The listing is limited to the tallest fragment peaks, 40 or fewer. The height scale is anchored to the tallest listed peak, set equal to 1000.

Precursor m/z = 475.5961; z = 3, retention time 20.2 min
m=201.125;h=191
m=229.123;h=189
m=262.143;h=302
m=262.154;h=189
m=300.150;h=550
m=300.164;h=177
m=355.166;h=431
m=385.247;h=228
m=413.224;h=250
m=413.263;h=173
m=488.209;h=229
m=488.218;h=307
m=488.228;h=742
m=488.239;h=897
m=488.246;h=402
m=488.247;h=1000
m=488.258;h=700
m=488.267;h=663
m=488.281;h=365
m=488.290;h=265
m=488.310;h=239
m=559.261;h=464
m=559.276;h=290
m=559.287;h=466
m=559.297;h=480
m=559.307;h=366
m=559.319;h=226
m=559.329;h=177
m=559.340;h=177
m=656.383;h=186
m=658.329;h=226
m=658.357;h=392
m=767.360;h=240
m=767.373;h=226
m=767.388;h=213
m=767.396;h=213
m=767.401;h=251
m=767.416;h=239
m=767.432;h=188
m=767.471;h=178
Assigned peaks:
262.154,y2+ +SR
488.246,y4+ +PE
559.287,y5+ +A
658.357,y6+ +V
229.123,b2+ +VE
300.150,b3+ +A
767.396,b7+
201.125,a2+
355.166,PEQ internal
Proposed sequence: VEALPEQVAPESR, probability 0.99
Mods: none
Molecular formula: C61H101N17O22
Precursor error: +25.1 ppm
Explained intensity: 22%
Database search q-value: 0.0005
Order not shown by the fragments: V1-E2, L4-Q7, P10-E11, S12-R13

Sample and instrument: Proteins were cut into peptides with trypsin. The spectra were recorded on Orbitrap Fusion Lumos.